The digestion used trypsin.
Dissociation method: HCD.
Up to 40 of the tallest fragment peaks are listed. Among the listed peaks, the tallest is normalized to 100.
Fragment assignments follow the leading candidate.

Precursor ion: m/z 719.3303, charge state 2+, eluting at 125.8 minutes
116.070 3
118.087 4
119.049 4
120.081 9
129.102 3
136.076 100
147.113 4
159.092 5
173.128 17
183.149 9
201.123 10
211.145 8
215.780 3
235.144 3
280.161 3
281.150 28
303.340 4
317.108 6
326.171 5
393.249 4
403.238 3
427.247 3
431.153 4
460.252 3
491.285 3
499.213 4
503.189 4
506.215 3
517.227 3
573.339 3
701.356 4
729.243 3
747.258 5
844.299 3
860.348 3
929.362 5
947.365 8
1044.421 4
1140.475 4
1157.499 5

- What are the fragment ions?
  y1 +V: 118.087
y2 +Y: 281.150
y4 +PL: 491.285
b2 +SI: 201.123
b5 +SND: 517.227
b8 +WED: 947.365
b9 +P: 1044.421
b10 +L: 1157.499
b5-H2O: 499.213
b8-H2O: 929.362
b10-NH3: 1140.475
a2: 173.128
int. PL-CO: 183.149
int. PL: 211.145
int. SND: 317.108
int. DPL: 326.171
int. DWE: 431.153
int. SNDW: 503.189
Imm-Y: 136.076
Imm-W: 159.092

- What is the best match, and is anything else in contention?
  SISNDWEDPLYV
Conf.: firm, 99%
Next best: none